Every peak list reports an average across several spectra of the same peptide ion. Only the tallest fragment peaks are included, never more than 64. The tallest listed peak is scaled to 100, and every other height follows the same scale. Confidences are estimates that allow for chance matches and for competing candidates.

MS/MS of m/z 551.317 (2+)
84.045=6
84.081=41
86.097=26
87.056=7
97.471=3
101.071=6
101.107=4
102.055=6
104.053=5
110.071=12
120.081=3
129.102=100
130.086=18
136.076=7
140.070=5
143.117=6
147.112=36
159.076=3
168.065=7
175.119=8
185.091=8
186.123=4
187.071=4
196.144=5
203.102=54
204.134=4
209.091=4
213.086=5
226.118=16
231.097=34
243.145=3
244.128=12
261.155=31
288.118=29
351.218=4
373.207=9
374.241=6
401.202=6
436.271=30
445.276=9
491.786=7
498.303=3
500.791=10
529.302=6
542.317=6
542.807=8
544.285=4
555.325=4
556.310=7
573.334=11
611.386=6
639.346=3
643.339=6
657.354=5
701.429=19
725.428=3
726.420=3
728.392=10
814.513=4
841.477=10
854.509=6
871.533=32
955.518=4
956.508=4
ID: TEGLKQALNK
Estimated probability: 0.99
Modifications: none; Molecular formula: C47H84N14O16; Calculated monoisotopic mass: 1100.6190 Da; Cleavages seen: 9 of 9; Protein's organism: Escherichia coli; Stretches of unproven order: none
Ion assignments:
84.045	imm. E-H2O
84.081	imm. K-NH3
86.097	imm. L/I
87.056	imm. N
101.071	imm. Q
101.107	imm. K
102.055	imm. E
129.102	y1-H2O+
130.086	y1-NH3+
147.112	y1+
159.076	int. EG-CO
187.071	int. EG
203.102	a2+
213.086	b2-H2O+
231.097	b2+
243.145	y2-H2O+
244.128	y2-NH3+
261.155	y2+
288.118	b3+
351.218	y6++
373.207	a4+
374.241	y3+
401.202	b4+
436.271	y8++
445.276	y4+
491.786	y9-H2O++
500.791	y9++
529.302	b5+
542.807	p-NH3++
556.310	y5-NH3+
573.334	y5+
639.346	b6-H2O+
657.354	b6+
701.429	y6+
728.392	b7+
814.513	y7+
841.477	b8+
854.509	y8-NH3+
871.533	y8+
955.518	b9+
956.508	b9+ 13C

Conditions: Biological source: Escherichia coli. For these spectra the fragmentation method was HCD.